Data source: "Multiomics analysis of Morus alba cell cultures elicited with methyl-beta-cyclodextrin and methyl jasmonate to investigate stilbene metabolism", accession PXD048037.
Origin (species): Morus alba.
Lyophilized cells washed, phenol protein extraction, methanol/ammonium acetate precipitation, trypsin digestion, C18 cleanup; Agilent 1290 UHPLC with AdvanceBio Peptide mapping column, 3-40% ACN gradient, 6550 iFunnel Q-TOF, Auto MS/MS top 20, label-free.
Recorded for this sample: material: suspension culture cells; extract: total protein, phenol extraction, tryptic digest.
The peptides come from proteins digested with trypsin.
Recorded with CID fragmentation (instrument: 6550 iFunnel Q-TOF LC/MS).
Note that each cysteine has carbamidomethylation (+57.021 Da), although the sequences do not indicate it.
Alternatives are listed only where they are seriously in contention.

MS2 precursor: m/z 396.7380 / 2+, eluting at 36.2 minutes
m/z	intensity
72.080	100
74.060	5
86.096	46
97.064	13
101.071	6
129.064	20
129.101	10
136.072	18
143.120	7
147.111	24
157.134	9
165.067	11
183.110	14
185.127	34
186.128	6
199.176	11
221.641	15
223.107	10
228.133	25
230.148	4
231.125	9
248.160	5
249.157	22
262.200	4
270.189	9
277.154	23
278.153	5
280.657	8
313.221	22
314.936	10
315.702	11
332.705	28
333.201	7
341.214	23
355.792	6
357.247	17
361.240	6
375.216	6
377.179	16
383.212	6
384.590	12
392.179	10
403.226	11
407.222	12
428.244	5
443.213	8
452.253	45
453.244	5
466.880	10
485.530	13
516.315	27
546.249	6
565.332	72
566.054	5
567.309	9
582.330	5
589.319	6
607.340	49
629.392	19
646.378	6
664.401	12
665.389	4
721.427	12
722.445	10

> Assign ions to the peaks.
[(147.111, "y1 +K"), (248.160, "y2 +T"), (452.253, "y4 +GF"), (565.332, "y5 +I"), (664.401, "y6 +V"), (332.705, "y6^2"), (721.427, "y7 +G"), (129.064, "b2 +AG"), (228.133, "b3 +V"), (341.214, "b4 +I"), (129.101, "y1-18"), (230.148, "y2-18"), (101.071, "a2"), (313.221, "a4"), (72.080, "immonium V"), (74.060, "immonium T"), (86.096, "immonium L/I")]

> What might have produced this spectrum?
AGVIGFTK 0.90

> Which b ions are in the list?
b2, b3 and b4.

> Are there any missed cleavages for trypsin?
No.